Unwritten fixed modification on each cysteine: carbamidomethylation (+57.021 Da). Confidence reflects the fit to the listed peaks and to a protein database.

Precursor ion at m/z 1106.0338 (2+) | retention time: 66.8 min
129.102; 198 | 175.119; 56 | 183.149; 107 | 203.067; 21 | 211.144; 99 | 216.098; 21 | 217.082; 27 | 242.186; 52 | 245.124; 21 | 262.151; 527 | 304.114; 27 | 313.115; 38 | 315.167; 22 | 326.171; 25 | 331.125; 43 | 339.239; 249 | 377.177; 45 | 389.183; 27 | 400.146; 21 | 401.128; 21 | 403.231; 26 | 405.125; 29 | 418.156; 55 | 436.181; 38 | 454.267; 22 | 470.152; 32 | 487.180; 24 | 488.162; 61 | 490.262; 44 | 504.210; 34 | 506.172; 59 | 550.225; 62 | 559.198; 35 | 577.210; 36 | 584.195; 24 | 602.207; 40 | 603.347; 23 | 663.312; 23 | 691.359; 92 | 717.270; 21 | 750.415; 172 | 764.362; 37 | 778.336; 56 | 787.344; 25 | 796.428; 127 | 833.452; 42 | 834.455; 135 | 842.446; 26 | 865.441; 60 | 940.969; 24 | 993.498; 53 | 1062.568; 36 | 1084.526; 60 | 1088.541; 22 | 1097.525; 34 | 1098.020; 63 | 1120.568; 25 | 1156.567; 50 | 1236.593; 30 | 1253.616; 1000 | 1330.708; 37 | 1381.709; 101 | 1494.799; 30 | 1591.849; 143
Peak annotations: {"175.119": "y1", "262.151": "y2", "377.177": "y3", "490.262": "y4", "603.347": "y5", "750.415": "y6", "865.441": "y7", "993.498": "y8", "1156.567": "y9", "1253.616": "y10", "1381.709": "y11", "691.359": "y11++", "1494.799": "y12", "1591.849": "y13", "796.428": "y13++", "940.969": "y16++", "216.098": "b2", "331.125": "b3", "418.156": "b4", "717.270": "b7", "245.124": "y2-NH3", "1236.593": "y10-NH3", "313.115": "b3-H2O", "400.146": "b4-H2O", "487.180": "b5-H2O", "602.207": "b6-H2O", "1097.525": "p-NH3++", "183.149": "internal PL-CO", "203.067": "internal DS", "211.144": "internal PL", "217.082": "internal TD", "242.186": "internal LK", "304.114": "internal TDS", "326.171": "internal DPL", "339.239": "internal PLK", "389.183": "internal PYQ", "405.125": "internal DSSD", "454.267": "internal DPLK", "504.210": "internal PYQD", "764.362": "internal PYQDFI", "1098.020": "p-NH3++ isotope"}
Rank 1: (carb)-ATDSSDPLKPYQDFIIDSR
Est. probability: 99%
Molecular formula: C96H147N25O35
Precursor mass error: +1.8 ppm
Matched intensity: 77%
Bonds covered: 16 of 18
Protein: CCA tRNA nucleotidyltransferase 1, mitochondrial (TRNT1, Q96Q11)
Position in protein: 336-354
Organism: Homo sapiens

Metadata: Organism of origin: Homo sapiens. Conditions of this sample: clinical group: histologically normal; time: adult; material: CD4+ T cells; extract: basic reversed-phase peptide fractionation; method: basic reversed-phase fractionation, LTQ Orbitrap Elite; fraction: 09. The proteins had been digested by trypsin. Fragmented using HCD.